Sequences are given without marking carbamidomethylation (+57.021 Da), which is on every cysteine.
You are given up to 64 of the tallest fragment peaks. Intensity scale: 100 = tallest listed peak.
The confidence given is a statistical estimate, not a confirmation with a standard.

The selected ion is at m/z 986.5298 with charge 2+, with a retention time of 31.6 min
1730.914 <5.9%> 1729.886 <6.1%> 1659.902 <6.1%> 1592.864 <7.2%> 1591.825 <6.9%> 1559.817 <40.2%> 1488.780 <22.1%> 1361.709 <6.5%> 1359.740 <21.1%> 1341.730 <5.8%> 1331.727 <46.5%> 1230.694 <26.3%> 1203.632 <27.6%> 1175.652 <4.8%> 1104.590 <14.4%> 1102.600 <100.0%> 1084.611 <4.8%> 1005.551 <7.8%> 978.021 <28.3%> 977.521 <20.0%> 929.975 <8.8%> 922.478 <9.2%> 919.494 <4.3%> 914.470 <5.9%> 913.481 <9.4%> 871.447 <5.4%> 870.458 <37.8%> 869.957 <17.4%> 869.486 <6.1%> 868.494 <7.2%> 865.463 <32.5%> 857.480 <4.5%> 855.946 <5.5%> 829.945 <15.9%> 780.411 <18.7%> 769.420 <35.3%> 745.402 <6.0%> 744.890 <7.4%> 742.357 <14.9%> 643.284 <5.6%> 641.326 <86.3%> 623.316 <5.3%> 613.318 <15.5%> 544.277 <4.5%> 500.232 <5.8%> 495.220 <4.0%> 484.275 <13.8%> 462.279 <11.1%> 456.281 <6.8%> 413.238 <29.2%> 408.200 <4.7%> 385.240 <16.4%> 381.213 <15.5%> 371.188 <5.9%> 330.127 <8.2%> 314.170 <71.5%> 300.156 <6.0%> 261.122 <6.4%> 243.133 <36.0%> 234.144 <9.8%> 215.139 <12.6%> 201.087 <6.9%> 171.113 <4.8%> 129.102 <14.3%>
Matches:
1) LEAVAEEKPHVKPYFSK: secure, 99%
PTMs: none
Chemical formula: C92H142N22O26
Matched intensity: 87%
Backbone bonds with an ion: 16 of 16
Organism: Homo sapiens
Neutral mass: 1971.045 Da
Order taken from the database: none
Peak identities: 234.144: y2; 381.213: y3; 544.277: y4; 641.326: y5; 769.420: y6; 868.494: y7; 1005.551: y8; 1102.600: y9; 1230.694: y10; 1359.740: y11; 1488.780: y12; 744.890: y12++; 1559.817: y13; 780.411: y13++; 829.945: y14++; 865.463: y15++; 929.975: y16++; 243.133: b2; 314.170: b3; 413.238: b4; 484.275: b5; 613.318: b6; 742.357: b7; 870.458: b8; 1203.632: b11; 1331.727: b12; 869.957: b15++; 913.481: b16++; 129.102: y1-H2O; 623.316: y5-H2O; 1341.730: y11-H2O; 215.139: a2; 456.281: a5; 977.521: p-H2O++; 978.021: p-NH3++; 171.113: internal AV; 201.087: internal EA; 261.122: internal PY; 300.156: internal EAV; 330.127: internal AEE; 371.188: internal EAVA; 462.279: internal KPHV; 495.220: internal PYFS

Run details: Taxon: Homo sapiens. Fragmentation mode: HCD.